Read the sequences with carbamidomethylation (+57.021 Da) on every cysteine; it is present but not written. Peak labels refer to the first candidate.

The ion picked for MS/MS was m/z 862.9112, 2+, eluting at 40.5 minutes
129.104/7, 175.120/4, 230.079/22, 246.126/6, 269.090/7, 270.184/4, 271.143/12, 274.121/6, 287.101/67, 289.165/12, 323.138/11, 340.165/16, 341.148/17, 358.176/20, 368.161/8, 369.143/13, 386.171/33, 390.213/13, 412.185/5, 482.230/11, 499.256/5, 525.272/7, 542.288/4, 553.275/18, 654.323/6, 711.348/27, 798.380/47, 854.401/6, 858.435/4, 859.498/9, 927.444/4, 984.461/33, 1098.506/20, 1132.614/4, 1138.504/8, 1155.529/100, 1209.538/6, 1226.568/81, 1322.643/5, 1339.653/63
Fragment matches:
| m/z | ion |
|---|---|
| 175.120 | y1 |
| 230.079 | b2 |
| 246.126 | int WS-CO |
| 269.090 | b3-H2O |
| 270.184 | int GVL |
| 271.143 | int NGV |
| 274.121 | int WS |
| 287.101 | b3 |
| 289.165 | y3 |
| 358.176 | a4 |
| 368.161 | b4-H2O |
| 369.143 | b4-NH3 |
| 386.171 | b4 |
| 390.213 | y4 |
| 482.230 | b5-NH3 |
| 499.256 | b5 |
| 553.275 | y5 |
| 654.323 | y6 |
| 711.348 | y7 |
| 798.380 | y8 |
| 854.401 | precursor-NH3(2+) |
| 927.444 | b9 |
| 984.461 | y9 |
| 1098.506 | y10 |
| 1138.504 | y11-NH3 |
| 1155.529 | y11 |
| 1209.538 | y12-NH3 |
| 1226.568 | y12 |
| 1339.653 | y13 |
Top candidate: DNGVLAGNWSGTYTGGR [99%]
Chemical formula: C73H109N23O26
Intensity explained: 88%
Cleavages seen: 14 of 16
Order taken from the database: D1-N2

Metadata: Taxon: Homo sapiens. Fragmentation type: HCD.